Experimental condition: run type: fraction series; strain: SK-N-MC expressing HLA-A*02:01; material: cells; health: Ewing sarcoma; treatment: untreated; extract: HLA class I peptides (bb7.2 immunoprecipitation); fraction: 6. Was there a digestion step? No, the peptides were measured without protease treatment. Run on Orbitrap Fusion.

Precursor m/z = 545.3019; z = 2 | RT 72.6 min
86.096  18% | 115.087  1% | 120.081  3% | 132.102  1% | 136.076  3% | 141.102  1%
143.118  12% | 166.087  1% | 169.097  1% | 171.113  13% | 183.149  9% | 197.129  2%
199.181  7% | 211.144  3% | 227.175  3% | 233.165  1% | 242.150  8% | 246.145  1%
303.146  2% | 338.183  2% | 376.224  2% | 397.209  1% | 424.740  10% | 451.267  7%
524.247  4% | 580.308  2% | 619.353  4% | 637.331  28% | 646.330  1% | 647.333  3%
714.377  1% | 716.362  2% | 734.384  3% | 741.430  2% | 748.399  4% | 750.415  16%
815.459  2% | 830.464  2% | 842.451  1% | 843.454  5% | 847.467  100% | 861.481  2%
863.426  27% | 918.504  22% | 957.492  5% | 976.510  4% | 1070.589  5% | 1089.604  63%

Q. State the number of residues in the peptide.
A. Number of residues: 9.

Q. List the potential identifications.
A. LLDESRPLF - 0.99

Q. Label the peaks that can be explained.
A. 166.087 y1, 376.224 y3, 619.353 y5, 748.399 y6, 863.426 y7, 976.510 y8, 227.175 b2, 714.377 b6, 199.181 a2, 86.096 Imm-L/I, 120.081 Imm-F
Likely co-fragmented peptide: GLAPLGEYRL (2+), giving 132.102 y1, 171.113 b2, 242.150 b3, 451.267 y3, 580.308 y4, 637.331 y5, 750.415 y6, 847.467 y7, 918.504 y8